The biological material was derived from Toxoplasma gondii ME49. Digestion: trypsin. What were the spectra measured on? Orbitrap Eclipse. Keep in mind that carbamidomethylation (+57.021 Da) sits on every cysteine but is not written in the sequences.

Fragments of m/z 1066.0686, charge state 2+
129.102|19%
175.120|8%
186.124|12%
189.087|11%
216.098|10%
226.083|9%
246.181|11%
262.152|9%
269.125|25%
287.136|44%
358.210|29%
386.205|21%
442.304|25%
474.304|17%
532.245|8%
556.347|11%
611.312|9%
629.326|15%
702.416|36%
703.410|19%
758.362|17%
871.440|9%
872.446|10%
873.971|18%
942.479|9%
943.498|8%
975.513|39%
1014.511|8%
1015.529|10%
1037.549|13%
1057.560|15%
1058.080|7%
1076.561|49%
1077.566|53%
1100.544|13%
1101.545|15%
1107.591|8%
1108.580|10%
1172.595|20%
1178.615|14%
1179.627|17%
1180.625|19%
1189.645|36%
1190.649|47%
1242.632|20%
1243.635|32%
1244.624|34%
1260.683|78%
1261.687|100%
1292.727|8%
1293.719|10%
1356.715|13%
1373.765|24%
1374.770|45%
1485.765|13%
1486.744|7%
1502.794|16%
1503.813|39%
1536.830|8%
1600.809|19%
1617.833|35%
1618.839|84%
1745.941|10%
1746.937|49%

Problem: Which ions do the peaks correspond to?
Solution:
175.120 → y1 +R
262.152 → y2 +S
474.304 → y4 +LV
702.416 → y6 +VE
975.513 → y9 +GTD
1076.561 → y10 +T
1189.645 → y11 +L
1260.683 → y12 +A
1373.765 → y13 +I
1617.833 → y15 +DE
1745.941 → y16 +K
287.136 → b3 +ATN
386.205 → b4 +V
629.326 → b6 +KD
758.362 → b7 +E
1600.809 → y15-NH3
269.125 → b3-H2O
611.312 → b6-H2O
358.210 → a4
1057.560 → prec-NH3^2
216.098 → int(TN)
1077.566 → y10 isotope
1190.649 → y11 isotope
1261.687 → y12 isotope

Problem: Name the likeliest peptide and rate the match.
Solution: ATNVKDEIALTGTDVELVSR
Assignment confidence: high, 99%

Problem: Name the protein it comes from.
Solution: Ribosomal protein RPL9 (RPL9, A0A125YRM2), residues 136 to 155.

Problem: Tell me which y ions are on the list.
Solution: y1, y2, y4, y6, y9, y10, y11, y12, y13, y15 and y16.

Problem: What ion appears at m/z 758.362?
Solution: The ion b7 gives the peak at m/z 758.362; it corresponds to the first 7 residues (ATNVKDE), charge 1+.